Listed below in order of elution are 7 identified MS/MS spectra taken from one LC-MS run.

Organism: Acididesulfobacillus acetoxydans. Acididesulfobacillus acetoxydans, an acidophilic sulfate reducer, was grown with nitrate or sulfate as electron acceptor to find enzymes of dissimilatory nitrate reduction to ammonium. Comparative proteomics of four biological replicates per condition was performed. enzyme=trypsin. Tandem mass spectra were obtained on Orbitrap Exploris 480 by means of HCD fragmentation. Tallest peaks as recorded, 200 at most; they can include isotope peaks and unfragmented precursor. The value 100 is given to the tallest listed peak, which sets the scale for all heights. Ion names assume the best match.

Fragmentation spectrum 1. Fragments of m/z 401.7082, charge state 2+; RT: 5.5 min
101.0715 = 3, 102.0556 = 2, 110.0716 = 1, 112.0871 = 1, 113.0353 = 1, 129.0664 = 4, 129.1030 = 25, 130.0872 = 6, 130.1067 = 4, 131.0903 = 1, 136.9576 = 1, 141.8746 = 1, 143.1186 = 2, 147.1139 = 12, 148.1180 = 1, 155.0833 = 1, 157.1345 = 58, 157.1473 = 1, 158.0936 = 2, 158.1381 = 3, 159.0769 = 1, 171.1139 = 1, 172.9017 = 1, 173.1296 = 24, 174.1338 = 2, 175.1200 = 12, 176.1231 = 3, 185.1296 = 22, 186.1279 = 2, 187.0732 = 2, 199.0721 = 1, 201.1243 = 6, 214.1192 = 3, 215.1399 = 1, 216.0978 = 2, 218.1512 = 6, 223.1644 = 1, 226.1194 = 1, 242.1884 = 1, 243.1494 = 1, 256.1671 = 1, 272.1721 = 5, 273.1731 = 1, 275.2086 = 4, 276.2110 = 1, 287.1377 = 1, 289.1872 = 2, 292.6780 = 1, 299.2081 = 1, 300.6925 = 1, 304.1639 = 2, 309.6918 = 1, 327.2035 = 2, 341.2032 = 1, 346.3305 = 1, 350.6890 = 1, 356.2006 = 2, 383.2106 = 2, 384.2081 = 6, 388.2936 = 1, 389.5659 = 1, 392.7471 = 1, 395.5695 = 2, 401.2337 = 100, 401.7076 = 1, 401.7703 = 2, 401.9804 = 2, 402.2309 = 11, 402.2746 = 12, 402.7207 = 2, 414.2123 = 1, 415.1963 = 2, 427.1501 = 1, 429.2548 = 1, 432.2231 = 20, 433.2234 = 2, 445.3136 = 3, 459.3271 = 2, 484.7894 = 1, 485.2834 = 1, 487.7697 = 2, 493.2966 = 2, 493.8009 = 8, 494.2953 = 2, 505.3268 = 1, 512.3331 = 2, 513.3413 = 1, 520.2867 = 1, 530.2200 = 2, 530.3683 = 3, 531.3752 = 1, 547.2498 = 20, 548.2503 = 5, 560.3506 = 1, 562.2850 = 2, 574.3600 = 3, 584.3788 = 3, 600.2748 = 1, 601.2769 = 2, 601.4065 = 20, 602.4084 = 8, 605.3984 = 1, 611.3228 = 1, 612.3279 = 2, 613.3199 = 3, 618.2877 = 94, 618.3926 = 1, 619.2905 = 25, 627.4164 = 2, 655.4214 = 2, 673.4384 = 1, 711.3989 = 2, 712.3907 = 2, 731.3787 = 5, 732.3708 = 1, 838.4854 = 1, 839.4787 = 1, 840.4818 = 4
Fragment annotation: y5+ at 618.2877, a2+ at 157.1345, y5+ isotope at 619.2905, b2+ at 185.1296, y4+ at 547.2498, y3+ at 432.2231, y1+ at 175.1200, y4+ isotope at 548.2503, y6+ at 731.3787, a2+ isotope at 158.1381, imm(Q) at 101.0715, y1+ isotope at 176.1231, y3+ isotope at 433.2234, imm(E) at 102.0556, y2+ at 304.1639, y3-NH3+ at 415.1963, y1-NH3+ at 158.0936, int. AD at 187.0732, y4-NH3+ at 530.2200, b3+ at 256.1671, y2-NH3+ at 287.1377, y3-H2O+ at 414.2123, y5-H2O+ at 600.2748, int. AD-CO at 159.0769, p++ at 401.7076, imm(R-NH3) at 112.0871
Rank 1: ALADQER - 99%

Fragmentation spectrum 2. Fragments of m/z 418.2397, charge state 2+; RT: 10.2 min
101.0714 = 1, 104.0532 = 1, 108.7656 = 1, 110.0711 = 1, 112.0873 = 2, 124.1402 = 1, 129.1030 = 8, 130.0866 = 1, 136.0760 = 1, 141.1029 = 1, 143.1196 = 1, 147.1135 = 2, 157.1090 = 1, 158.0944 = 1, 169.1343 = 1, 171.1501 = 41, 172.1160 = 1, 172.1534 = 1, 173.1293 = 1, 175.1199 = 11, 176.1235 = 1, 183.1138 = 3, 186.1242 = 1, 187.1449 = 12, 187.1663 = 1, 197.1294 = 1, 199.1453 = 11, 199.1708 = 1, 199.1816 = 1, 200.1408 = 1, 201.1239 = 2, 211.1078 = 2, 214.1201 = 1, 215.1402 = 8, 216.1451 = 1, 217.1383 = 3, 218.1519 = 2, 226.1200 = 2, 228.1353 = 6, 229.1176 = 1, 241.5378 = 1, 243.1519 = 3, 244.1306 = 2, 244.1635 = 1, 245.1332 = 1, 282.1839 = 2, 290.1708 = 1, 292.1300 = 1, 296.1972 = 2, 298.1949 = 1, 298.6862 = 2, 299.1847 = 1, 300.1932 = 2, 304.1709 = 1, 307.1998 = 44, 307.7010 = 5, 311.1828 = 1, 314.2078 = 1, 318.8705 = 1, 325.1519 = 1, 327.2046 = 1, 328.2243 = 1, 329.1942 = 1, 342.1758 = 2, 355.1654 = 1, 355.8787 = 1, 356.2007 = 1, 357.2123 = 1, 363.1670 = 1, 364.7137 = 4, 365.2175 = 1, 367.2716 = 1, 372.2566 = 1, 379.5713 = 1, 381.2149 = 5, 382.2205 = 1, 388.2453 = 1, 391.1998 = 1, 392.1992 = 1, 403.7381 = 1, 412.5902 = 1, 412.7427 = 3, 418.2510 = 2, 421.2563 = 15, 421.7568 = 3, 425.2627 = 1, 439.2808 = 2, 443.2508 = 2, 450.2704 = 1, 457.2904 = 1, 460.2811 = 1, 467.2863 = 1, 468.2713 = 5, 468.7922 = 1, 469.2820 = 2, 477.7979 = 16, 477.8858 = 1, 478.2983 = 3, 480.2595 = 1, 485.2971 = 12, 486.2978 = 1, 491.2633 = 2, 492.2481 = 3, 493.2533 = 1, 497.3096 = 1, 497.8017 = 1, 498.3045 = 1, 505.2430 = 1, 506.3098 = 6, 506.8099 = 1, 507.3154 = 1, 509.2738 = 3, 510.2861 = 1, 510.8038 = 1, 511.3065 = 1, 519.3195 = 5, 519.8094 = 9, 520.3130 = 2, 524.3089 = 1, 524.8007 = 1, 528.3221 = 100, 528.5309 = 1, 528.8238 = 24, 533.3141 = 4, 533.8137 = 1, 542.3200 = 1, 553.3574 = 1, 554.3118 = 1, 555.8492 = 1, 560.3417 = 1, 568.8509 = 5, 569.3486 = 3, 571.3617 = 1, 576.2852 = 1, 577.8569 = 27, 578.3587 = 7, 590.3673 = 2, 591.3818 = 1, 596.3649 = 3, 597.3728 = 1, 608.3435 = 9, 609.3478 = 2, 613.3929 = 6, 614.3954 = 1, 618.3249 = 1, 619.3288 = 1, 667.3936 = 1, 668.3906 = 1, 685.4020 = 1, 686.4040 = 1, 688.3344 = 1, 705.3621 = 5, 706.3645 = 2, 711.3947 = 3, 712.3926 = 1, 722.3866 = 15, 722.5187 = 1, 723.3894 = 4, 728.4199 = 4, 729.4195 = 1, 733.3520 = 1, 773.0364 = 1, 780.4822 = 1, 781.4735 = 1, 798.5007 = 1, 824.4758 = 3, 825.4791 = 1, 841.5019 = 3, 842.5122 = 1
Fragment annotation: y6+ at 722.3866, y5+ at 608.3435, y1-H2O+ at 129.1030, b2+ at 228.1353, y6-NH3+ at 705.3621, y3+ at 381.2149, y6+ isotope at 723.3894, y4+ at 509.2738, y4-NH3+ at 492.2481, y1+ at 147.1135, y5+ isotope at 609.3478, y2+ at 218.1519, y2-NH3+ at 201.1239, b2-NH3+ at 211.1078, y6-NH3+ isotope at 706.3645, y4-H2O+ at 491.2633, a2+ at 200.1408, imm(Q) at 101.0714, y1-NH3+ at 130.0866, b5+ at 618.3249, y3+ isotope at 382.2205, y4-NH3+ isotope at 493.2533, b3+ at 327.2046, imm(Y) at 136.0760, b5+ isotope at 619.3288
Rank 1: INVQYAK - 90%
Likely co-fragmented peptide: VVTLLDKPGRR/3 at m/z 418.60, with y1+ at 175.1199, b2+ at 199.1453, b3+ at 300.1932, y3+ at 388.2453, y4+ at 485.2971, y5+ at 613.3929, y6+ at 728.4199, y7+ at 841.5019

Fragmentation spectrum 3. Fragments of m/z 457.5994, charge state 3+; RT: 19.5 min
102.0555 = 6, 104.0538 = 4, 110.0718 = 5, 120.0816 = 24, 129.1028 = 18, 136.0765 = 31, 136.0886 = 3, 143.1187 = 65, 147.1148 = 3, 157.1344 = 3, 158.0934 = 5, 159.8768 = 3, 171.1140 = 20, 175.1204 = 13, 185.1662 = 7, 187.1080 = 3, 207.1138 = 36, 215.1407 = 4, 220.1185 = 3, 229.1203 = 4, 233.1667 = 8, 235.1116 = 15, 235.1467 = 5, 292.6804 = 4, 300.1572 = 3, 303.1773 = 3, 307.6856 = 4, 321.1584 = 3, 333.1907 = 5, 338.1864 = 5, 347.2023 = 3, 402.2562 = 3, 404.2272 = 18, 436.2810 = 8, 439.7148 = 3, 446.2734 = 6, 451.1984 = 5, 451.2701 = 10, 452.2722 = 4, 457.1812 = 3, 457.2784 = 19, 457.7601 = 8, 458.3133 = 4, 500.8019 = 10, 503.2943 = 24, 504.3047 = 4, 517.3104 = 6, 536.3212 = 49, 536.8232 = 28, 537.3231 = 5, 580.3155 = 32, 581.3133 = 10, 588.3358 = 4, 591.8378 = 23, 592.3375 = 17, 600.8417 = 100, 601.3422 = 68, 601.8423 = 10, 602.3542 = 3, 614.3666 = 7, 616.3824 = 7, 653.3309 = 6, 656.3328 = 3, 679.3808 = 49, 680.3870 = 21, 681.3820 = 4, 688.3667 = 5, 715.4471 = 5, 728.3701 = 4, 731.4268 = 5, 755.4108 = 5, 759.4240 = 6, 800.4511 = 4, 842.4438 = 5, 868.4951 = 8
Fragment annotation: y11++ at 600.8417, y11++ isotope at 601.3422, a2+ at 143.1187, y10++ at 536.3212, y10++ isotope at 536.8232, y5+ at 503.2943, y11-H2O++ at 591.8378, b2+ at 171.1140, y4+ at 404.2272, y11-H2O++ isotope at 592.3375, y1+ at 175.1204, y11++ 2nd isotope at 601.8423, y9++ at 500.8019, b8+ at 868.4951, y8++ at 436.2810, y6+ at 616.3824, imm(E) at 102.0555, b7+ at 755.4108, y1-NH3+ at 158.0934, y10++ 2nd isotope at 537.3231, y3+ at 333.1907, y7+ at 715.4471, b3+ at 300.1572
Rank 1: GLEAERVLVATGR - 99%
Likely co-fragmented peptide: AYVELYR/2 at m/z 457.24, with b2+ at 235.1116, y2+ at 338.1864, y3+ at 451.2701, y4+ at 580.3155, y5+ at 679.3808, y6+ at 842.4438

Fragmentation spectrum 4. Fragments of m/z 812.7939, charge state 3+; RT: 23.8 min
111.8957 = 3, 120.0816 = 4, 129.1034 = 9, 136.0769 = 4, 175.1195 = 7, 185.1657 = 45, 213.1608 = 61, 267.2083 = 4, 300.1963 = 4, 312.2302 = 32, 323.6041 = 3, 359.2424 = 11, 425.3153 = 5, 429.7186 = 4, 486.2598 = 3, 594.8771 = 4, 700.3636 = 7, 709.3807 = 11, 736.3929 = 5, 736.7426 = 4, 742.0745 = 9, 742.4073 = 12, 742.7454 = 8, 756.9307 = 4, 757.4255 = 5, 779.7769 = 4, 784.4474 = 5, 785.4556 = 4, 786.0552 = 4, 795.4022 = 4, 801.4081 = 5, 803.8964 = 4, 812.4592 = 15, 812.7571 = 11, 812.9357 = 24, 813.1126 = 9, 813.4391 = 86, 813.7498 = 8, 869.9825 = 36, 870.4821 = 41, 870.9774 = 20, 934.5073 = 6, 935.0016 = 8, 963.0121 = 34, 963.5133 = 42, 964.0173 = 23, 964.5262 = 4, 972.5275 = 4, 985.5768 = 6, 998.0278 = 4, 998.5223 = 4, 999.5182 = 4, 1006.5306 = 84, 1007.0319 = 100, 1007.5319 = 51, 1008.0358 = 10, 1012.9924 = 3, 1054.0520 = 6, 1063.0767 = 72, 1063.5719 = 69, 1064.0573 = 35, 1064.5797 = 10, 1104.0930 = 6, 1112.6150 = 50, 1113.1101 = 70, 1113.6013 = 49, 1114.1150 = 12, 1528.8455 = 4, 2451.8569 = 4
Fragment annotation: y19++ isotope at 1007.0319, y19++ at 1006.5306, y20++ at 1063.0767, y21++ isotope at 1113.1101, y20++ isotope at 1063.5719, b2+ at 213.1608, y19++ 2nd isotope at 1007.5319, y21++ at 1112.6150, a2+ at 185.1657, y18++ isotope at 963.5133, y16++ isotope at 870.4821, y16++ at 869.9825, y18++ at 963.0121, b3+ at 312.2302, y18++ 2nd isotope at 964.0173, y16++ 2nd isotope at 870.9774, y21+++ isotope at 742.4073, y3+ at 359.2424, y19++ 3rd isotope at 1008.0358, y21+++ at 742.0745, y21+++ 2nd isotope at 742.7454, y17++ isotope at 935.0016, y6+ at 700.3636, y1+ at 175.1195, y17++ at 934.5073, y20-H2O++ at 1054.0520, y21-NH3++ at 1104.0930, b4+ at 425.3153, y14++ isotope at 757.4255, y7+ at 801.4081, y14++ at 756.9307, y19-NH3++ isotope at 998.5223, y18++ 3rd isotope at 964.5262, int. VLS at 300.1963, y19-NH3++ at 998.0278
Rank 1: VIVLSGEPEVRGTGKLTPEDIAR - 99%

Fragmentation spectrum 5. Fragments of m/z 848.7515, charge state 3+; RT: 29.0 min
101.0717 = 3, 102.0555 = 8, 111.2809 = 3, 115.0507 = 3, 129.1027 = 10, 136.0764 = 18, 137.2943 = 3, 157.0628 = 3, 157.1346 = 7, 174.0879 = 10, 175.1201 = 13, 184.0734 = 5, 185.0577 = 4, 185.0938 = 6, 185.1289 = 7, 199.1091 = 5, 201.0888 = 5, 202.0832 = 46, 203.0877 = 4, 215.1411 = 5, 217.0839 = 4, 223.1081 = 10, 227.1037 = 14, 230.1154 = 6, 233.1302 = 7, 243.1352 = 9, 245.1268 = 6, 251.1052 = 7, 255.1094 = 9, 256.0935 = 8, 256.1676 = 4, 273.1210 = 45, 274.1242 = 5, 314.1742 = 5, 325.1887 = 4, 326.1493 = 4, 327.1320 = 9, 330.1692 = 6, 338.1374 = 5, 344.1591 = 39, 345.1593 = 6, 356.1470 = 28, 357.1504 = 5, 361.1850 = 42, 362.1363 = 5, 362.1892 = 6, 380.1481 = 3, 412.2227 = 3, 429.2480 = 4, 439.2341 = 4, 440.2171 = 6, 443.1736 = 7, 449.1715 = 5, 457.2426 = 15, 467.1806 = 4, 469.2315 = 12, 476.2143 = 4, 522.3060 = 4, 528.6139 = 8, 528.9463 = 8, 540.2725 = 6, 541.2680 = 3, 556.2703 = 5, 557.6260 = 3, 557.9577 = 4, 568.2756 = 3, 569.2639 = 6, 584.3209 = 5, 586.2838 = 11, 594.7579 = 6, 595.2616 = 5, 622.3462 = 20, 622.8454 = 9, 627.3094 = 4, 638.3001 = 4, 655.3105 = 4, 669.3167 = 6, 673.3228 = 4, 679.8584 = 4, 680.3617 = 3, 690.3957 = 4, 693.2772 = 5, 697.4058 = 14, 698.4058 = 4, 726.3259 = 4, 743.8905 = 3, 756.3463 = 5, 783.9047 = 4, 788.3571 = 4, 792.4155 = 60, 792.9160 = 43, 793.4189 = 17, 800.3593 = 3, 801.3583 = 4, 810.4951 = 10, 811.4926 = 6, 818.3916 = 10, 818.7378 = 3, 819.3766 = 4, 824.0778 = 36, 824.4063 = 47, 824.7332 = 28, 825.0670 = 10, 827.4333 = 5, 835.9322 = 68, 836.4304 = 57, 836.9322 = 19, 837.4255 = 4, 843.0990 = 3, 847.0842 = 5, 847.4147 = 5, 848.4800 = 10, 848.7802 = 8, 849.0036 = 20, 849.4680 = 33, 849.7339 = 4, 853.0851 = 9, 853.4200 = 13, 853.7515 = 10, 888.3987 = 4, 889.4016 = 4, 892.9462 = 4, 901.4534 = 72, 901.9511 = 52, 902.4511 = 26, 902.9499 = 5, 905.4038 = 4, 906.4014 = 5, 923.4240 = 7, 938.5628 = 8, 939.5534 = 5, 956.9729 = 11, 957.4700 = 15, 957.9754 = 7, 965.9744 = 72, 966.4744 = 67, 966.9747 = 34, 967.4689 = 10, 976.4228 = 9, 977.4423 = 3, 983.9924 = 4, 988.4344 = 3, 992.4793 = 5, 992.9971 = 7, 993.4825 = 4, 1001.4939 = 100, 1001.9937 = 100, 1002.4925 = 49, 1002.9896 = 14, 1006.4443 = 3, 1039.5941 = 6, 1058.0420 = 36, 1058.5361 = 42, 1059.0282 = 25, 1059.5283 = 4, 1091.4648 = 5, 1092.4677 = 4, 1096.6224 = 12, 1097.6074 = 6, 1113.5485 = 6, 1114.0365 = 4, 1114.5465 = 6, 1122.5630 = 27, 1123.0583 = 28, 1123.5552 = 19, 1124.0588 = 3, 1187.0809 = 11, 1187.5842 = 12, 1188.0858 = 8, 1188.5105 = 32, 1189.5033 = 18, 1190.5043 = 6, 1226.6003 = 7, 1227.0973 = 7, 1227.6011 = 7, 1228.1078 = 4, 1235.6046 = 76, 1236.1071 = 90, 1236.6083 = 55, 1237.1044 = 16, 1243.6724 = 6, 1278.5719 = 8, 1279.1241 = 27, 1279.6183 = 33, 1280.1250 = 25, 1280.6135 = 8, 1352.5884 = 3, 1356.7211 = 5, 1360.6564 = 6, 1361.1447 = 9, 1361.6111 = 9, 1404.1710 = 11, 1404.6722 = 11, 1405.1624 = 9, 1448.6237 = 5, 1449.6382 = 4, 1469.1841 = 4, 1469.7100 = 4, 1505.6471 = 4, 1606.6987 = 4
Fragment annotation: b16-NH3++ at 901.4534, b16-NH3++ isotope at 901.9511, y9+ at 1188.5105, b16-NH3++ 2nd isotope at 902.4511, imm(Y) at 136.0764, b6+ at 697.4058, y1+ at 175.1201, b10+ at 1096.6224, b7+ at 810.4951, y7+ at 976.4228, imm(E) at 102.0555, b8+ at 938.5628, b7+ isotope at 811.4926, y9++ at 594.7579, b9+ at 1039.5941, b5+ at 584.3209, b16-NH3++ 3rd isotope at 902.9499, y11+ at 1448.6237, y8+ at 1091.4648, y9++ isotope at 595.2616, b12+ at 1356.7211, b6+ isotope at 698.4058, y5+ at 726.3259, y8+ isotope at 1092.4677, y6+ at 889.4016, y11+ isotope at 1449.6382, y12+ at 1505.6471, y13+ at 1606.6987, imm(Q) at 101.0717
Rank 1: RLDQALLQTGPYPDSYYQEMR - 99%
Likely co-fragmented peptide: NSAALESYSPEELAEMSPQDAERLGIKDGER/4 at m/z 848.91, with b2+ at 202.0832, b3+ at 273.1210, b4+ at 344.1591, y3+ at 361.1850, b5+ at 457.2426, y4+ at 476.2143, b6+ at 586.2838, b7+ at 673.3228, b9+ at 923.4240

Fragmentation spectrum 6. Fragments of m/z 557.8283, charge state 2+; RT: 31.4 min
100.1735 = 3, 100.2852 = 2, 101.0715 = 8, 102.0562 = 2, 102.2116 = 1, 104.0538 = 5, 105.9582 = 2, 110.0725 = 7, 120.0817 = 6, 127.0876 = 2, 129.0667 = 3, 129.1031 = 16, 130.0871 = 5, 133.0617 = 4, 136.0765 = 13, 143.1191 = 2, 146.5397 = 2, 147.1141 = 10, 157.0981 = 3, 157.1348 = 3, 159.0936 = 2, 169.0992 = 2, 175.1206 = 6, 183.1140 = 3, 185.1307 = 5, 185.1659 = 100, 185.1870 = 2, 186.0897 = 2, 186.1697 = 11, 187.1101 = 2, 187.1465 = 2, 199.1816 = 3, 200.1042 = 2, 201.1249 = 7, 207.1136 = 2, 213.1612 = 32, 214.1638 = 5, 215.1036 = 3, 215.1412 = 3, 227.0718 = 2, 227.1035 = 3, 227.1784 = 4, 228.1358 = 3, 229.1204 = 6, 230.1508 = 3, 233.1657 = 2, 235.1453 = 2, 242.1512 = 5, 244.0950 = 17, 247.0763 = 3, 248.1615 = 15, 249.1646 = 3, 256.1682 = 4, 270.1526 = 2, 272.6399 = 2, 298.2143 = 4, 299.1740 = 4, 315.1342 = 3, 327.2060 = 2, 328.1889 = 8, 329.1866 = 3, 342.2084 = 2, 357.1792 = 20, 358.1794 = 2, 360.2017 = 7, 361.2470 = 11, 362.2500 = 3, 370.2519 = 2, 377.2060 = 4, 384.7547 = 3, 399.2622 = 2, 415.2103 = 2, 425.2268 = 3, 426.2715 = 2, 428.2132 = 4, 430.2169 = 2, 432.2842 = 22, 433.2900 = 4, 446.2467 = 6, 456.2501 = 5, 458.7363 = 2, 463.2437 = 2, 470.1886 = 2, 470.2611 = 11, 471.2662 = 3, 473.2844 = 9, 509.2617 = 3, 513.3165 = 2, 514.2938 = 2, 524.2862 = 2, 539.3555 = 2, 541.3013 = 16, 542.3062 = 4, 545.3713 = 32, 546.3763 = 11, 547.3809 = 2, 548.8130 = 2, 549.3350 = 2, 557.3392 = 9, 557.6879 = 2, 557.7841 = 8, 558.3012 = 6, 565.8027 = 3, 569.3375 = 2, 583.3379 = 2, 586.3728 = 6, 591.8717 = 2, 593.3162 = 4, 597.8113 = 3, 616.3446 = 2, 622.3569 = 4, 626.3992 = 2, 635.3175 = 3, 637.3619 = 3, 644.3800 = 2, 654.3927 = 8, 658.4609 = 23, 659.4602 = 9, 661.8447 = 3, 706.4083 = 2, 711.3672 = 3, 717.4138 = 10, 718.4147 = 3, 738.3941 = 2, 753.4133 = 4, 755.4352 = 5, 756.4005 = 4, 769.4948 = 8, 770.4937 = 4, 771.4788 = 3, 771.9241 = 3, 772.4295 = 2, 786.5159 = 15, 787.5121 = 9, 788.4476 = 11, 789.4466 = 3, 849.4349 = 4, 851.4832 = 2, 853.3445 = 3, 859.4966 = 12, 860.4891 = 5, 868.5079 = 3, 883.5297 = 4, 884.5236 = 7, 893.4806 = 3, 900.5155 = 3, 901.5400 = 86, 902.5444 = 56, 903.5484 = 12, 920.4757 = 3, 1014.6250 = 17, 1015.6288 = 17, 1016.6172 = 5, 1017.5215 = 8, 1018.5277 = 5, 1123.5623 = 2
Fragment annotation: a2+ at 129.1031, y9+ at 859.4966, y8+ at 788.4476, y7+ at 717.4138, y5+ at 473.2844, y4+ at 360.2017, y6+ at 586.3728, y1+ at 175.1206, imm(M) at 104.0538, b3+ at 256.1682, y7+ isotope at 718.4147, b2+ at 157.0981, y8+ isotope at 789.4466, y6-NH3+ at 569.3375, b4+ at 327.2060
Rank 1: VGVAAMLLGAGR - 90%
Likely co-fragmented peptide: VLDQILALTK/2 at m/z 557.35, with y1+ at 147.1141, b2+ at 213.1612, y2+ at 248.1615, b3+ at 328.1889, y3+ at 361.2470, y4+ at 432.2842, b4+ at 456.2501, y5+ at 545.3713, y7+ at 786.5159, y8+ at 901.5400, y9+ at 1014.6250

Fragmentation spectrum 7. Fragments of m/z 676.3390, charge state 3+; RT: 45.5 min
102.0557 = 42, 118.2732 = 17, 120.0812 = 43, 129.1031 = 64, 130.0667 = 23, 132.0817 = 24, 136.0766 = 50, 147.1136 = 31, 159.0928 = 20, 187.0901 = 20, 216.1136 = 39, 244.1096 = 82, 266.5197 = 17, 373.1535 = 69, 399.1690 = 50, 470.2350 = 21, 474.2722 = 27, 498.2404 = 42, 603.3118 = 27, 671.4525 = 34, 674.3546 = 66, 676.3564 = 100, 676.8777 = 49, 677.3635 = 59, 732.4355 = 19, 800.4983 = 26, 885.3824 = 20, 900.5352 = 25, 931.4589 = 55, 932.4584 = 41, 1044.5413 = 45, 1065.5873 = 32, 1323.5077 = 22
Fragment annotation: b2+ at 244.1096, b3+ at 373.1535, y7+ at 674.3546, y1-H2O+ at 129.1031, y9+ at 931.4589, int. PDW at 399.1690, y10+ at 1044.5413, int. PDWV at 498.2404, imm(E) at 102.0557, y9+ isotope at 932.4584, a2+ at 216.1136, y1+ at 147.1136, y5+ at 474.2722, y6+ at 603.3118, imm(W) at 159.0928
Rank 1: GWELPDWVIEQAEANAAK - 90%